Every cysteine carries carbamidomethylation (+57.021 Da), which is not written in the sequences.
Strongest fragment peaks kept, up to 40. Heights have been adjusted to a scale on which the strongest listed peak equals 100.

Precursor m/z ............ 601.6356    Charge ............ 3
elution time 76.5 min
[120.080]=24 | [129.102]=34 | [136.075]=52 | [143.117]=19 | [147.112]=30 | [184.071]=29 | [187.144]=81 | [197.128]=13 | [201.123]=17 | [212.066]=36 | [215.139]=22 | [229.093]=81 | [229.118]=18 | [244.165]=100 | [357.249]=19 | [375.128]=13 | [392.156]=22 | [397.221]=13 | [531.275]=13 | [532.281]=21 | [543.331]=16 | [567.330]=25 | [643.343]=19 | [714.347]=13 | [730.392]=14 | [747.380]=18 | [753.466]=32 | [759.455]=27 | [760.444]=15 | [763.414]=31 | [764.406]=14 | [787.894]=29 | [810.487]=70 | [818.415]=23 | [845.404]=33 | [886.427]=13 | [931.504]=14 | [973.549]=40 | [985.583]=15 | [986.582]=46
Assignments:
mz,ion
747.380,y6
818.415,y7 +A
931.504,y8 +I
643.343,y11^2+ +PEK
787.894,y14^2+ +SSD
845.404,y15^2+ +D
229.118,b2 +ID
201.123,a2
Proposed peptides:
1. IDSSDPEKIAGEIICR, probability 0.90
Mods: only the fixed ones
Molecular formula: C75H127N21O28S
Monoisotopic mass: 1801.8880 Da
Intensity explained: 15%
Observed mass: 1801.885 Da
Probably co-isolated: NNYGPIWIPK, 2+, precursor 601.32. Ions: y1 147.112, b2 229.093, y2 244.165, y3 357.249, b3 392.156, y4 543.331, y6 753.466, y7 810.487, y8 973.549

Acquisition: Pellets and lyophilized supernatants were lysed in SDS/TEAB, reduced with DTT, alkylated with IAA and trypsin-digested on S-Trap columns. 1D nanoLC-MS/MS ran on a 75 cm C18 column with a 140 min gradient on an Orbitrap Exploris 480, top-15 DDA. The proteins underwent trypsin digestion. Data were collected with HCD fragmentation on Orbitrap Exploris 480.